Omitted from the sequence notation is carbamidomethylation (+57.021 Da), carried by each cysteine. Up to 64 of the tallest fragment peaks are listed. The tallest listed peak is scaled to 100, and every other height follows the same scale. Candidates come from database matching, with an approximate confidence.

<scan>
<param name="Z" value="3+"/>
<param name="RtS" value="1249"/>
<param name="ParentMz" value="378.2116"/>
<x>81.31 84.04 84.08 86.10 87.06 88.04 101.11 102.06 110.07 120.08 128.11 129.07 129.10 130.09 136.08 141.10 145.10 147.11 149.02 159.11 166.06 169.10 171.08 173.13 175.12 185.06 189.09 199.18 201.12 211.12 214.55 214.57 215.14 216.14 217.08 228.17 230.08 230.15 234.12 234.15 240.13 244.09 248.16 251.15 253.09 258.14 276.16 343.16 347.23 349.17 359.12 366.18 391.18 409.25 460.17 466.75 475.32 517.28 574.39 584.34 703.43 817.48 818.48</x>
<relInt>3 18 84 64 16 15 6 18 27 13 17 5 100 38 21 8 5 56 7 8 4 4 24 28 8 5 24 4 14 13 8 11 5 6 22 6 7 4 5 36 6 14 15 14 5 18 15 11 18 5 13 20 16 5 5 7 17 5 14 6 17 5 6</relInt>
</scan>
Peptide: VTDNEVKISK
Chance of being right: 99%
Other possibilities: none found
Chemical formula: C48H85N13O18 | Calculated monoisotopic mass: 1131.6136 Da | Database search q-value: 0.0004 | Precursor neutral mass: 1131.613 Da | Order not shown by the fragments: none
Ion assignments: imm E-H2O = 84.04 | imm K-NH3 = 84.08 | imm L/I = 86.10 | imm N = 87.06 | imm D = 88.04 | imm K = 101.11 | imm E = 102.06 | y1-H2O = 129.10 | y1-NH3 = 130.09 | y1 = 147.11 | a2 = 173.13 | b2 = 201.12 | y2-H2O = 216.14 | y2 = 234.15 | internal-NEV = 343.16 | y3 = 347.23 | internal-DNE = 359.12 | y7++ = 409.25 | internal-TDNE = 460.17 | y8++ = 466.75 | y4 = 475.32 | y9++ = 517.28 | y5 = 574.39 | y6 = 703.43 | y7 = 817.48

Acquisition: The origin of the sample is Dreissena polymorpha. Protein digestion was performed with trypsin. MS used: Q Exactive HF.